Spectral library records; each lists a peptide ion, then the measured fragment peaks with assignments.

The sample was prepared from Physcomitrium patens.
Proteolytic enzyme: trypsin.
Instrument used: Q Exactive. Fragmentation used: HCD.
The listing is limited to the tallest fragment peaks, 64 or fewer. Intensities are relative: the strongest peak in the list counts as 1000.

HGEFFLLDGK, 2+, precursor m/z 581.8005
107.148 / 107
108.886 / 103
110.072 / 1000 H immonium
120.081 / 452 F immonium
121.078 / 265
129.102 / 281 y1-H2O+
136.076 / 331
137.073 / 245
141.102 / 130
147.113 / 204 y1+
166.196 / 120
173.129 / 126
175.122 / 203
186.124 / 219 y2-H2O+
189.100 / 227
189.115 / 375
195.088 / 238 b2+
199.107 / 158
201.124 / 132
204.134 / 487 y2+
215.102 / 167
219.111 / 167
224.776 / 120
235.123 / 155
239.231 / 119
251.102 / 215
263.106 / 433
267.112 / 126
295.107 / 199
319.161 / 170 y3+
320.125 / 181
322.594 / 124
335.185 / 196
358.237 / 112
432.248 / 152 y4+
473.254 / 133
473.748 / 140
511.247 / 161
548.233 / 153
618.263 / 137 b5+
731.350 / 250 b6+
816.438 / 143
869.443 / 141
1095.672 / 134
1181.430 / 147
Certainty: 0.99

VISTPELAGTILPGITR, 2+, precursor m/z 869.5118
118.526 / 122
120.081 / 279
121.078 / 188
126.055 / 764
138.055 / 885
163.461 / 143
168.066 / 233
185.165 / 408 a2+
186.076 / 165
199.107 / 143
204.086 / 1000
213.159 / 409 b2+
218.787 / 140
227.102 / 296
242.150 / 240 int(LAG)
243.133 / 209
260.161 / 212
266.806 / 140
303.147 / 489
340.187 / 206 int(PEL)
345.196 / 165
383.229 / 168 b4-H2O+
405.541 / 130
493.533 / 169
502.020 / 147
543.324 / 408 y5+
582.294 / 231
656.409 / 196 y6+
669.401 / 209 y13++
695.860 / 139
769.493 / 224 y7+
835.874 / 167
927.558 / 611 y9+
998.605 / 645 y10+
1073.472 / 178
1091.494 / 280
1111.699 / 234 y11+
1337.784 / 900 y13+
Certainty: 0.99

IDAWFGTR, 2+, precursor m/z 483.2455
112.066 / 85
113.063 / 66
116.017 / 74
117.031 / 141
120.081 / 111 F immonium
121.078 / 268
127.065 / 84
129.102 / 74
135.042 / 438
137.073 / 62
155.059 / 73
157.076 / 91
157.133 / 79
158.093 / 69 y1-NH3+
159.091 / 322 W immonium
175.119 / 233 y1+
183.112 / 188
185.143 / 68
187.086 / 117
189.102 / 73
189.139 / 54
201.123 / 446 a2+
219.076 / 71
219.921 / 57
229.118 / 877 b2+
230.126 / 113
236.085 / 51
237.086 / 224
241.124 / 86
247.089 / 224
247.180 / 59
258.123 / 175 int(AW)
275.777 / 50
284.131 / 88
289.094 / 143
291.076 / 54
293.144 / 63
297.103 / 75
300.154 / 147 b3+
316.160 / 64 y3-NH3+
319.143 / 74
333.186 / 290 y3+
339.635 / 69
361.167 / 60
371.134 / 236
373.150 / 145 int(DAW)
395.151 / 61
404.598 / 57
428.172 / 60
440.228 / 108
463.232 / 126 y4-NH3+
480.257 / 884 y4+
567.257 / 106
585.274 / 93
637.270 / 110
666.335 / 460 y5+
700.290 / 82
701.998 / 61
737.248 / 97
737.374 / 1000 y6+
741.263 / 71
834.395 / 72 y7-H2O+
852.398 / 752 y7+
Certainty: 0.99

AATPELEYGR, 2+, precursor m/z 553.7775
100.429 / 136
102.550 / 141
107.367 / 162
120.081 / 205
129.102 / 213
131.096 / 175
133.043 / 170
133.075 / 447
136.075 / 237 Y immonium
137.073 / 347
143.082 / 385 b2+
156.985 / 147
161.071 / 142
175.120 / 256 y1+
175.960 / 145
187.108 / 222
199.108 / 422 int(TP)
227.103 / 309 int(PE)
239.183 / 158
244.131 / 305 b3+
286.537 / 140
294.077 / 182
363.184 / 197
395.201 / 275 y3+
407.181 / 141
432.216 / 915 y7++
482.738 / 173 y8++
528.097 / 173
566.728 / 166
637.326 / 493 y5+
652.311 / 198
653.330 / 177
766.377 / 239 y6+
850.910 / 181
863.428 / 1000 y7+
1062.922 / 226
Certainty: 0.99